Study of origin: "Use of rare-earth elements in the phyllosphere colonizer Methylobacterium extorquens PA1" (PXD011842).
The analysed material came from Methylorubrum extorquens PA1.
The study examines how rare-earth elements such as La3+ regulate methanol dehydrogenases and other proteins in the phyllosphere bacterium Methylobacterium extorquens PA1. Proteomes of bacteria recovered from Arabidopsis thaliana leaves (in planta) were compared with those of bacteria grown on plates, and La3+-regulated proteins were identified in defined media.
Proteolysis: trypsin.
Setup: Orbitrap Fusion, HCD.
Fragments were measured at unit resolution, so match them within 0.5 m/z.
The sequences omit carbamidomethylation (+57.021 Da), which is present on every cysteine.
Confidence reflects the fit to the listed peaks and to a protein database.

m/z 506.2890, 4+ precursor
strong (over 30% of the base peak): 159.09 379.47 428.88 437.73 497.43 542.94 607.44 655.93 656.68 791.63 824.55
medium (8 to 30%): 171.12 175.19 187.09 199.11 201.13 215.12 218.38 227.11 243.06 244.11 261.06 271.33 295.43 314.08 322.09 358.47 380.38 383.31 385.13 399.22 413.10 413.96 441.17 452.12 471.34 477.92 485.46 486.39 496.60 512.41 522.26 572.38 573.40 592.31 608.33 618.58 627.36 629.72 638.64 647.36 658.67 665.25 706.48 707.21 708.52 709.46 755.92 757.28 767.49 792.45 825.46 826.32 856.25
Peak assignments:
| m/z | ion |
|---|---|
| 175.19 | y1 |
| 428.88 | y8^2 |
| 486.39 | y9^2 |
| 542.94 | y10^2 |
| 607.44 | y11^2 |
| 655.93 | y12^2 |
| 437.73 | y12^3 |
| 706.48 | y13^2 |
| 755.92 | y14^2 |
| 791.63 | y15^2 |
| 199.11 | b2 |
| 441.17 | b4 |
| 512.41 | b5 |
| 171.12 | a2 |
| 856.25 | y16^2 or y8 |
Top hit: VVIEAVTPEIDGGRSPVKR
Confidence in the match: confident, 99%
Calculated mass: 2021.1269 Da; Explained intensity: 42%; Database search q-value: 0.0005; From protein: Alpha-1,4-glucan:maltose-1-phosphate maltosyltransferase (glgE, A0A1S1P9N9); Protein's organism: Methylorubrum extorquens; Observed mass: 2021.127 Da